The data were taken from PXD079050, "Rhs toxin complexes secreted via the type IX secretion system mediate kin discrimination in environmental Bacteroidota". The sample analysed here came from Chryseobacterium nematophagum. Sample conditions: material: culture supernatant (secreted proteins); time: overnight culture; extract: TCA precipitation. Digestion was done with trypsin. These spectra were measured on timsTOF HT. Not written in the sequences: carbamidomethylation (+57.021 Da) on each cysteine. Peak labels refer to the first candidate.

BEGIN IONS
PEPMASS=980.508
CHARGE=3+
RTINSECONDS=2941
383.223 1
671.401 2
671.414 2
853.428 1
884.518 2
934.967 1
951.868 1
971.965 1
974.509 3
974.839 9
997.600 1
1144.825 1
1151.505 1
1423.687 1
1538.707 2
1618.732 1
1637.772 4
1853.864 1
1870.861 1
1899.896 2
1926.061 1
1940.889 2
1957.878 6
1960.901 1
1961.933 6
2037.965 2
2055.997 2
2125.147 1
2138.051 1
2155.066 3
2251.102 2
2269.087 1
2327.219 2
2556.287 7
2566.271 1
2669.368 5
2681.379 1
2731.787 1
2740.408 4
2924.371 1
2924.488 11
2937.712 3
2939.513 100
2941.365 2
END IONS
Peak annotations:
mz,ion
2939.513,prec
974.839,prec-NH3+++
2556.287,y24
2669.368,y25
1637.772,b16
2740.408,y26
974.509,prec-H2O+++
2155.066,b21
884.518,y8
2055.997,b20
1538.707,b15
671.414,y6
2327.219,y21
2037.965,b20-H2O
2251.102,b22-H2O
2138.051,b21-NH3
2566.271,b25
997.600,y9
1853.864,b18-H2O
971.965,b19++
2269.087,b22
2125.147,y19
1423.687,b14
Putative peptide: QAALGGDAMSIRDHDVSFAIVNPSLLNK, probability 90%
Chemical formula: C127H207N37O41S | Theoretical neutral mass: 2938.4971 Da | Bond coverage: 13 of 27